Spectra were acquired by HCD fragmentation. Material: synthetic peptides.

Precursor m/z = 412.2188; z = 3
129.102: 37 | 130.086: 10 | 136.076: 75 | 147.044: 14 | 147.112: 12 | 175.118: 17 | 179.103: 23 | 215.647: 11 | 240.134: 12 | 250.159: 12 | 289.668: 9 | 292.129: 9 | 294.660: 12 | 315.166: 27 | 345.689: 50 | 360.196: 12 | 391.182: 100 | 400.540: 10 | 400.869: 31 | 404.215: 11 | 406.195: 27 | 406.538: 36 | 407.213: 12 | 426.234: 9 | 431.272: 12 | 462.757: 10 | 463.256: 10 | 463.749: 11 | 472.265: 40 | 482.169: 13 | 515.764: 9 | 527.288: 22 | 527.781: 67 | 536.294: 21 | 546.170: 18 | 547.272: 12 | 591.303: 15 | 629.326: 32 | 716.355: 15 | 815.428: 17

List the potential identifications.
YQKVSPQQEK
How sure: 0.99

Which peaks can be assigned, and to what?
129.102: y1-H2O; 130.086: y1-NH3; 136.076: Y immonium; 147.112: y1; 292.129: b2; 294.660: b5-H2O(2+); 315.166: y5(2+); 404.215: y3; 407.213: b7-H2O(2+); 463.256: y8-H2O(2+); 463.749: y8-NH3(2+); 472.265: y8(2+); 527.288: y9-H2O(2+); 527.781: y9-NH3(2+); 536.294: y9(2+); 629.326: y5; 716.355: y6; 815.428: y7

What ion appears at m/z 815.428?
The ion y7 gives the peak at m/z 815.428; it corresponds to the last 7 residues (VSPQQEK), charge 1+.

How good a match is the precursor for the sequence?
Compared with the calculated m/z (412.2191), the error amounts to -0.6 ppm.

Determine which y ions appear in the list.
y1, y3, y5, y6, y7, y8 and y9.